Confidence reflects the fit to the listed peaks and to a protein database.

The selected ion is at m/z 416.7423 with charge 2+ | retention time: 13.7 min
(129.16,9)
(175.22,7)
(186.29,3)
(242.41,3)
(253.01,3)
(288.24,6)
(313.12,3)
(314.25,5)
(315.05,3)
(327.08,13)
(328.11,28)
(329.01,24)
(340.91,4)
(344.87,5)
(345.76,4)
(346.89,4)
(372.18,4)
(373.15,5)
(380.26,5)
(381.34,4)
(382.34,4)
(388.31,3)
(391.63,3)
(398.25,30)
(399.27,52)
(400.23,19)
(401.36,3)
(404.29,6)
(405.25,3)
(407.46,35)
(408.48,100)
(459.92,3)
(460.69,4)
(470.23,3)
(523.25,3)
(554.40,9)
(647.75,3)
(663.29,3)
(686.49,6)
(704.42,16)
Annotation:
  129.16 y1-18
  373.15 b3
  407.46 prec-18(2+)
  704.42 y6
Leading candidate: KDETLVK
Assignment confidence: medium

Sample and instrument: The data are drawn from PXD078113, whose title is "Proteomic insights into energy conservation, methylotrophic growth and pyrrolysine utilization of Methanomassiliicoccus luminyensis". Species sampled: Methanomassiliicoccus luminyensis B10. Sample details: strain: B10 (DSM 25720); material: cell pellet; medium: Mpt1 medium with 16.7 mM trimethylamine; setting: anoxic batch culture, H2/CO2 80:20, 37 °C, dark; time: early exponential growth phase; extract: whole-cell protein, SDS-PAGE in-gel digest. The peptides result from digestion with trypsin. These are CID spectra acquired on LTQ Orbitrap. Expect fragment mass errors of up to 0.5 m/z.